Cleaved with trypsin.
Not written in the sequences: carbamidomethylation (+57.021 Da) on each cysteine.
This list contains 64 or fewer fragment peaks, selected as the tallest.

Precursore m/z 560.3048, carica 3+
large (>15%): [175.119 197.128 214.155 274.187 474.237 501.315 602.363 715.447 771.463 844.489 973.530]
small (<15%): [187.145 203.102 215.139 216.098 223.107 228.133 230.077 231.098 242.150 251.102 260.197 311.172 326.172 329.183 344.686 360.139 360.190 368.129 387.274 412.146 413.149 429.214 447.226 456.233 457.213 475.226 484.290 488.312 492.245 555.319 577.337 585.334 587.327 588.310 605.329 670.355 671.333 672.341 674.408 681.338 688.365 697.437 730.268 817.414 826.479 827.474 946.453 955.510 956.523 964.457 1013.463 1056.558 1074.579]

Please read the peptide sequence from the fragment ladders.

A neutral mass of 1677.893 Da follows from the precursor at m/z 560.3048 with charge 3+.

y series, C-terminal residue first, counted from water plus a proton (19.018):
y1 175.119: +156.101 = R
y2 274.187: +99.068 = V
y3 387.274: +113.087 = L/I
y4 501.315: +114.041 = N
y5 602.363: +101.048 = T
y6 715.447: +113.084 = L/I
y7 844.489: +129.042 = E
y8 973.530: +129.041 = E
y9 1074.579: +101.049 = T
From the end of the y ladder to the whole peptide (MH+): 604.32 = a gap, left open

b-ion series, N-terminus onward, starting at 1.007 (a proton):
b2 242.150: +241.143 = a gap (could be L/I + Q, in either order)
b3 329.183: +87.033 = S
b4 492.245: +163.062 = Y
b5 605.329: +113.084 = L/I
b(n) 964.457: +359.128 = a gap, left open

Partial sequence: [241.143 Da]SYLTEELTNLVR. L = Leu or Ile.

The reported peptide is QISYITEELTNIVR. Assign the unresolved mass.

241.143: QI, 241.143 by calculation
Whole peptide: calculated 1677.894 Da, measured 1677.893.

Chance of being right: 0.99
Fragment annotation: y1 at 175.119, int. IT-CO at 187.145, int. IT-H2O at 197.128, int. TE-CO at 203.102, a2 at 214.155, int. IT at 215.139, int. TN at 216.098, int. SY-CO at 223.107, int. NI at 228.133, int. TE at 231.098, b2 at 242.150, int. SY at 251.102, y2 at 274.187, b3-H2O at 311.172, b3 at 329.183, int. TEE at 360.139, y3 at 387.274, b4-H2O at 474.237, y4-NH3 at 484.290, b4 at 492.245, y4 at 501.315, a5 at 577.337, y5-NH3 at 585.334, y5 at 602.363, b5 at 605.329, b6-H2O at 688.365, y6-H2O at 697.437, y6 at 715.447, b7-H2O at 817.414, y7-H2O at 826.479, y7 at 844.489, b8-H2O at 946.453, b8 at 964.457, y8 at 973.530, y9 at 1074.579